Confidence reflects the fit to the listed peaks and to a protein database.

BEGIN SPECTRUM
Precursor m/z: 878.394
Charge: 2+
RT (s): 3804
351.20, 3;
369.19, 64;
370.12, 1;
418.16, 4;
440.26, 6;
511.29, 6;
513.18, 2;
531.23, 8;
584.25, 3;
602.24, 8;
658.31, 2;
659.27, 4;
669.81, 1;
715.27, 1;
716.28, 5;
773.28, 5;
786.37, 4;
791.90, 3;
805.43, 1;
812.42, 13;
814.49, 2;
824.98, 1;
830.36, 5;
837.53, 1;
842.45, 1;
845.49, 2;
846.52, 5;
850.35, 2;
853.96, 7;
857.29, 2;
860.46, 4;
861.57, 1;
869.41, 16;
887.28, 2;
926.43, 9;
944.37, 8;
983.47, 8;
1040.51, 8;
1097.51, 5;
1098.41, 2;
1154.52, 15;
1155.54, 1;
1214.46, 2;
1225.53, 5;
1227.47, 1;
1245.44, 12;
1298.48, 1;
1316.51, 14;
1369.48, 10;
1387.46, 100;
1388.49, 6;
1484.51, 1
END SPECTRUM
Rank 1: [+42.0106]-MDELAGGGGGGPGM[+15.9949]AAPPR
Estimated confidence: 99%
Intensity explained: 87%; Bond coverage: 14 of 18; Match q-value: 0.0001; Protein's organism: Homo sapiens; Observed mass: 1754.773 Da; Stretches of unproven order: D2-E3, P12-G13, P17-R19
Annotation: 351.20 [y3-H2O] | 369.19 [y3] | 370.12 [y3 iso1] | 418.16 [b3] | 440.26 [y4] | 511.29 [y5] | 513.18 [b4-H2O] | 531.23 [b4] | 584.25 [b5-H2O] | 602.24 [b5] | 658.31 [y6] | 659.27 [b6] | 716.28 [b7] | 773.28 [b8] | 791.90 [y18²⁺] | 812.42 [y8] | 830.36 [b9] | 887.28 [b10] | 926.43 [y10] | 944.37 [b11] | 983.47 [y11] | 1040.51 [y12] | 1097.51 [y13] | 1098.41 [b13] | 1154.52 [y14] | 1155.54 [y14 iso1] | 1225.53 [y15] | 1227.47 [b14-H2O] | 1245.44 [b14] | 1298.48 [b15-H2O] | 1316.51 [b15] | 1369.48 [b16-H2O] | 1387.46 [b16] | 1388.49 [b16 iso1]

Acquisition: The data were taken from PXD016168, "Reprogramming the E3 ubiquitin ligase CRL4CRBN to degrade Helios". Sample organism: Homo sapiens. The sample: run type: fraction series; strain: Jurkat; material: cells; health: T-cell acute lymphoblastic leukemia cell line; time: 4 hours; tmt channels: vehicle (DMSO) x3, ALV1 1 µM, ALV2 1 µM; fraction: 6. Protein digestion was performed with trypsin. The instrument in this experiment was Orbitrap Fusion Lumos; ions were fragmented by CID. Fragment m/z values are accurate only to about 0.5.